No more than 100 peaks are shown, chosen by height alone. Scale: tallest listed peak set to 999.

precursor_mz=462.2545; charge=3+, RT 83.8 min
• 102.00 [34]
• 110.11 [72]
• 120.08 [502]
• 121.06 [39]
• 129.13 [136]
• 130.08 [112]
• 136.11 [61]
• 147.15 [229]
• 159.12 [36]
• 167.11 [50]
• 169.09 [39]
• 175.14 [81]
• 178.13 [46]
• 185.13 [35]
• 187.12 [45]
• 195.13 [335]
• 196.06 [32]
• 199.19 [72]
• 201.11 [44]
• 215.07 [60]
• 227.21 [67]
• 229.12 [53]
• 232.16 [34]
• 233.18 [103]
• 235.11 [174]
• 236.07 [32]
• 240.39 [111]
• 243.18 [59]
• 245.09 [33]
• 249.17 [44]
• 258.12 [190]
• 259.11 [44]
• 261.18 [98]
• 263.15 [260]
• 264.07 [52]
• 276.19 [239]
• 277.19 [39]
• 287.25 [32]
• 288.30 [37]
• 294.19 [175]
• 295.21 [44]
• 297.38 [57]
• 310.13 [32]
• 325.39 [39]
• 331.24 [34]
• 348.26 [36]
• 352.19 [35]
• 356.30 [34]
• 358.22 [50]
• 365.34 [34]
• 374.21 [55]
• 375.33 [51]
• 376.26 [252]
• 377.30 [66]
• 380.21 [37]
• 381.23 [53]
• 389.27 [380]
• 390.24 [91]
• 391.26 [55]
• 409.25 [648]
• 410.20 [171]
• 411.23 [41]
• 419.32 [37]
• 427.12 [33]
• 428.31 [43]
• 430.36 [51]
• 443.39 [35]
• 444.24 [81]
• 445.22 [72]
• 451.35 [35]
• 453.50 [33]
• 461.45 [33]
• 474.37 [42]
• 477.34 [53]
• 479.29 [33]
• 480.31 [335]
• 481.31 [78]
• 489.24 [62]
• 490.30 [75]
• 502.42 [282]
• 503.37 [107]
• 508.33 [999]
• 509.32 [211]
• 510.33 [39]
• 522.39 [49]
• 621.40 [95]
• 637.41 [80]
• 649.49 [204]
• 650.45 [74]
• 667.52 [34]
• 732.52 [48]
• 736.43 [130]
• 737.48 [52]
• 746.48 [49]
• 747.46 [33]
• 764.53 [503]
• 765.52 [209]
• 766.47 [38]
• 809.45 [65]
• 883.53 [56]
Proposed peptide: GHVDVIDFLLEK - 99%
Modified residues: none; Monoisotopic mass: 1383.7398 Da; Mass error: +1.3 ppm; Bonds covered: 10 of 11; Source protein: Ankyrin repeat-containing protein (TGME49_234510, S8EWL9); Residues: 231-242; Measured neutral mass: 1383.742 Da
Ions assigned: 147.15 (y(1)), 276.19 (y(2)), 389.27 (y(3)), 502.42 (y(4)), 649.49 (y(5)), 764.53 (y(6)), 195.13 (b(2)), 294.19 (b(3)), 409.25 (b(4)), 508.33 (b(5)), 621.40 (b(6)), 736.43 (b(7)), 883.53 (b(8)), 129.13 (y(1)-H2O), 258.12 (y(2)-H2O), 167.11 (a(2)), 110.11 (Imm-H), 120.08 (Imm-F), 390.24 (y(3) 13C), 410.20 (b(4) 13C), 503.37 (y(4) 13C), 509.32 (b(5) 13C), 650.45 (y(5) 13C), 737.48 (b(7) 13C), 765.52 (y(6) 13C)

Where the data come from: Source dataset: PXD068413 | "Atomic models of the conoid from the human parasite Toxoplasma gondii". This sample is of Toxoplasma gondii origin. The protease here was trypsin. The spectra were recorded on Orbitrap Eclipse. Fragment m/z values are accurate only to about 0.5.